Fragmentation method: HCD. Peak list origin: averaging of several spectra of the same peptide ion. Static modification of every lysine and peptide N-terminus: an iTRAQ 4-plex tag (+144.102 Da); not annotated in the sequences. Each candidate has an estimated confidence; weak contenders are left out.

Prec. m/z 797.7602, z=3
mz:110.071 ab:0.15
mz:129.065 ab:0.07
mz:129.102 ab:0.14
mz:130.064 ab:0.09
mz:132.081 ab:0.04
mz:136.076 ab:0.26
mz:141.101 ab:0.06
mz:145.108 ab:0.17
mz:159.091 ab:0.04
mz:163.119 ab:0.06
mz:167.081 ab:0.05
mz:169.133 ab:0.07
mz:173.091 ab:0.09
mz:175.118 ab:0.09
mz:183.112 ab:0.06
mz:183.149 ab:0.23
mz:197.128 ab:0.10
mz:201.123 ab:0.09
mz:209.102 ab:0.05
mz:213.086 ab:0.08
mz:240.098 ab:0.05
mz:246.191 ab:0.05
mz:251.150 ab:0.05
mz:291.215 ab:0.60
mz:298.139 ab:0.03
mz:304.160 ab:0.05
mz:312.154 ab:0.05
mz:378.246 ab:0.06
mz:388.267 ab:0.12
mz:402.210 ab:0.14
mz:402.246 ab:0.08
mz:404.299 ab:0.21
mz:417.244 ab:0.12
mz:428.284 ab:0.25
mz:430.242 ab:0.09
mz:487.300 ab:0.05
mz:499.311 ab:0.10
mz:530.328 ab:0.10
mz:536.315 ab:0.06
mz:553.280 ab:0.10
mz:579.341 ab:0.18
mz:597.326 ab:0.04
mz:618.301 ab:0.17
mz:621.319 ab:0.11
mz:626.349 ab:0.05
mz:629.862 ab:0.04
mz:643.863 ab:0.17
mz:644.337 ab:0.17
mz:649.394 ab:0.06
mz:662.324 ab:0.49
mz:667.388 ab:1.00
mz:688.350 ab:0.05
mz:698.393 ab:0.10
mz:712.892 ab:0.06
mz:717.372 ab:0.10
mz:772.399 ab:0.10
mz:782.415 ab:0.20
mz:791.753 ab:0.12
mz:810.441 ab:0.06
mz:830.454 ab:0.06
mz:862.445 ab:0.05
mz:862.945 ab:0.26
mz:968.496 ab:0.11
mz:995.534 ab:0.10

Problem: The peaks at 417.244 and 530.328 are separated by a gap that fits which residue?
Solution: The peaks are 113.084 apart, matching leucine or isoleucine (L/I) with residue mass 113.084.

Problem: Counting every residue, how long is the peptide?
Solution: Peptide length = 16 residues.

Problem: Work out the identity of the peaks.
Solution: Imm-H = 110.071; intact tag = 145.108; Imm-W = 159.091; y1 = 175.118; internal HL = 251.150; y2 = 304.160; b2 = 402.210; internal KE = 402.246; y3 = 417.244; a3 = 487.300; y4 = 530.328; y8++ = 553.280; b7++ = 579.341; b8++ = 643.863; b4 = 644.337; y5 = 667.388; b5 = 772.399; y6 = 782.415; prec-H2O+++ = 791.753; y11++ = 810.441; b11++ = 862.945; y7 = 968.496; y14++ = 995.534

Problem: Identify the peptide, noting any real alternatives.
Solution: EQLEQLKEHWDHLLER
Chance of being right: 99%
Runners-up: none